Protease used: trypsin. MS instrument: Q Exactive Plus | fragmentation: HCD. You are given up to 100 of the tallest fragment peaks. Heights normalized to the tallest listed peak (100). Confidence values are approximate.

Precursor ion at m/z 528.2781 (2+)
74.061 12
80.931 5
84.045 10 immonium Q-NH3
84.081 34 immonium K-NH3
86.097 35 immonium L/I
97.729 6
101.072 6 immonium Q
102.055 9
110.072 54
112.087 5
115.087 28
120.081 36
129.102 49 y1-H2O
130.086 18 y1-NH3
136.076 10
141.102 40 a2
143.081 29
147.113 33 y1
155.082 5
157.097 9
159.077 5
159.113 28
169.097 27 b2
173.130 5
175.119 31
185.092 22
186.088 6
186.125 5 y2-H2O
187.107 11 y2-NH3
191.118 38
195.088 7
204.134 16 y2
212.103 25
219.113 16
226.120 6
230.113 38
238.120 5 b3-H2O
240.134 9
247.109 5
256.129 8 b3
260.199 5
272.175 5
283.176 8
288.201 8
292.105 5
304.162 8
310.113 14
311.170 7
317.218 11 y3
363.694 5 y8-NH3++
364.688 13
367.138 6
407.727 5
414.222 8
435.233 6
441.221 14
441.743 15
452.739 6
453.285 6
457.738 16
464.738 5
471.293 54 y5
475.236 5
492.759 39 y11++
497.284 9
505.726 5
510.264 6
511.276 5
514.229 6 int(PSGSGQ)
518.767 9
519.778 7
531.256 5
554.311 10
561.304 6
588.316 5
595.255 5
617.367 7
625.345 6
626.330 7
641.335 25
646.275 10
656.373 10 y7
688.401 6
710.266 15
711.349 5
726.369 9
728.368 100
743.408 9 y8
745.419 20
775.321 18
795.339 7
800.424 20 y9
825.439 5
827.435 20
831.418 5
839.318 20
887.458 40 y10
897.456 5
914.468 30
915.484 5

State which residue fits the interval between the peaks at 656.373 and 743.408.
The spacing of 87.035 matches serine (S), whose residue mass is 87.032.

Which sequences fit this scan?
#1 APSGSGQPGLGK (0.99)

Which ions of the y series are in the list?
y1, y2, y3, y5, y7, y8, y9, y10 and y11.

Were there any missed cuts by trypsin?
The peptide contains none.

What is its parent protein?
Centrosomal protein of 170 kDa protein B (Cep170b, Q80U49), residues 1512 to 1523.